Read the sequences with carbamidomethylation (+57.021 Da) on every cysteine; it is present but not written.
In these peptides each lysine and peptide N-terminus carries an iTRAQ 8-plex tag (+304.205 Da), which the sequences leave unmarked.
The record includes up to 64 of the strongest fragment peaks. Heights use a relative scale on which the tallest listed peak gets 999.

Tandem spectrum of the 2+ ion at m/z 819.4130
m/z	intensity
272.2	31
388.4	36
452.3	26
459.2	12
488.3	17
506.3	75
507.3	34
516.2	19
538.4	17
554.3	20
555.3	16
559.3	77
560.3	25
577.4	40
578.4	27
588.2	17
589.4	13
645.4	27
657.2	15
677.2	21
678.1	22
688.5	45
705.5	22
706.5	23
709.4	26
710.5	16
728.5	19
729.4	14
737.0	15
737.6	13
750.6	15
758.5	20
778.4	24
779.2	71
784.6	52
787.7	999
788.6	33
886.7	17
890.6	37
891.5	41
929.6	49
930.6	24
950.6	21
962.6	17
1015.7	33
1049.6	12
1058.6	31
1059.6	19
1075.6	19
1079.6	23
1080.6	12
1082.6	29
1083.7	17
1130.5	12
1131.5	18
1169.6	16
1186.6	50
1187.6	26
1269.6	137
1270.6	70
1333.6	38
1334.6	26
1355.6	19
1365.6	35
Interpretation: M(ox)QELQEAQNAR
Conf.: high
Mods: oxidation on M1
Formula: C59[13C]7H112N21[15N]O24S
Precursor mass error: -1.9 ppm
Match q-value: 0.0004
Measured neutral mass: 1636.811 Da
Identified fragments:
* 452.3 = b1
* 488.3 = y4
* 559.3 = y5
* 560.3 = y5 isotope
* 688.5 = y6
* 709.4 = b3
* 929.6 = y8
* 930.6 = y8 isotope
* 950.6 = b5
* 1058.6 = y9
* 1059.6 = y9 isotope
* 1079.6 = b6
* 1080.6 = b6 isotope
* 1186.6 = y10
* 1187.6 = y10 isotope

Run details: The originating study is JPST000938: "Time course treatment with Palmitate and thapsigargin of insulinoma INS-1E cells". Sample organism: Rattus rattus. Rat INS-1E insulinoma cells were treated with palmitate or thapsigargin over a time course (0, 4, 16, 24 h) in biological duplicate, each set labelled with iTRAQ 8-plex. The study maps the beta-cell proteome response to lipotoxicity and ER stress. Recorded for this sample: material: INS-1E insulinoma cells; strain: INS-1E. Digestion was done with trypsin. MS instrument: LTQ Orbitrap Velos | fragmentation: CID. MS2 resolution: low (0.5 m/z tolerance).